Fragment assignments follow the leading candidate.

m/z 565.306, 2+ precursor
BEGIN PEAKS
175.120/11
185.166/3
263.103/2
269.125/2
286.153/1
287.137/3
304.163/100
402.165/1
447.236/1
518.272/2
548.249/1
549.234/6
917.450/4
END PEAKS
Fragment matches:
175.120,y1
447.236,y5
518.272,y6
917.450,y10
185.166,a2
Best match: VIGDNLAGGASR - 90%
Molecular formula: C46H80N16O17
Theoretical neutral mass: 1128.5887 Da
Intensity explained: 14%
Bonds covered: 4 of 11
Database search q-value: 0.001
Source protein: Pyridine nucleotide-disulfide oxidoreductase (C3Y92_14575, A0A4P6HMG7)
Residues: 319-330

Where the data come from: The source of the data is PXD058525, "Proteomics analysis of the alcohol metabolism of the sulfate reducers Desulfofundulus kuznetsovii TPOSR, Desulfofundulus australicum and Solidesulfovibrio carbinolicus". The sample: material: cells; genotype: wild type; treatment: electron donor: ethanol; dose: 20 mM; medium: sulfate basal medium with cobalt and vitamin B12; time: mid-exponential phase. The protease here was trypsin. For these measurements the instrument was Orbitrap Exploris 480 and fragmentation was done by HCD.